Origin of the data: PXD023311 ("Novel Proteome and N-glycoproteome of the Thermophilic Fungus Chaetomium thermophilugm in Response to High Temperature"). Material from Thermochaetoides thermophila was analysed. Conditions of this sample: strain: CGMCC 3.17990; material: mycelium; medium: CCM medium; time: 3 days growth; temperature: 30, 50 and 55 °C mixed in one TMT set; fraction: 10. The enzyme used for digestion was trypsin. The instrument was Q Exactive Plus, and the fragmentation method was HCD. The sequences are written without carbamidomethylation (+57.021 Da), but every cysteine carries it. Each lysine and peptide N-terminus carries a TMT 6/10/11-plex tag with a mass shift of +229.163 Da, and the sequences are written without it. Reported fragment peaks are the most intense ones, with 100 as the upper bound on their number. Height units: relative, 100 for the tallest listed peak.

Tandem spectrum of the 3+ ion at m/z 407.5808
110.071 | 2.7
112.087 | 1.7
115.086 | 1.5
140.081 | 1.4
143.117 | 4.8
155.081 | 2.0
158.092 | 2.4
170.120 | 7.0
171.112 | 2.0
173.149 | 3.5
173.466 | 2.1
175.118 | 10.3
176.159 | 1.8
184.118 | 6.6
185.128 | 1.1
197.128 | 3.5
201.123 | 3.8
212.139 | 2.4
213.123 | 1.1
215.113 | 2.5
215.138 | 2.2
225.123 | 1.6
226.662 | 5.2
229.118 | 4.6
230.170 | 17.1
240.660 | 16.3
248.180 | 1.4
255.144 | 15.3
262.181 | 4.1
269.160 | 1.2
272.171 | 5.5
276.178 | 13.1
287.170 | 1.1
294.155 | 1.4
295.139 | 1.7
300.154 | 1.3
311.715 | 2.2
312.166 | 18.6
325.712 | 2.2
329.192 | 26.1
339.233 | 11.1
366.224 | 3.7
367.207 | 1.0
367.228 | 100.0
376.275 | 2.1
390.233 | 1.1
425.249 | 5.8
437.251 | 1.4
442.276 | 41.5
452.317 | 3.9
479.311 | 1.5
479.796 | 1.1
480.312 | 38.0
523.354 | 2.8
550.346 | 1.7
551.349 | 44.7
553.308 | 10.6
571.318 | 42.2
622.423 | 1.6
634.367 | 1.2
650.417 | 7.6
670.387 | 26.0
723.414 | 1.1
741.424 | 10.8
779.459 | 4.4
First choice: HLAVELGPR [0.99]
Chemical formula: C52[13C]4H94N15[15N]O14
Cleavages seen: 8 of 8
Protein: Reductase-like protein (CTHT_0051580, G0SDF3)
Residues: 189-197
Organism: Chaetomium thermophilum
Precursor neutral mass: 1219.721 Da
Order not fixed by the main ion series: none
Annotation: 110.071 imm H; 112.087 imm R-NH3; 143.117 internal-AV-CO; 155.081 internal-GP; 158.092 y1-NH3; 171.112 internal-AV; 175.118 y1; 184.118 b1++; 185.128 internal-LA; 201.123 internal-VE-CO; 229.118 internal-VE; 230.170 whole tag; 240.660 b2++; 255.144 y2-NH3; 272.171 y2; 276.178 b3++; 300.154 internal-AVE; 312.166 y3-NH3; 325.712 b4++; 329.192 y3; 339.233 a1; 367.228 b1; 390.233 b5++; 425.249 y4-NH3; 442.276 y4; 452.317 a2; 480.312 b2; 523.354 a3; 551.349 b3; 553.308 y5-H2O; 571.318 y5; 622.423 a4; 650.417 b4; 670.387 y6; 723.414 y7-H2O; 741.424 y7; 779.459 b5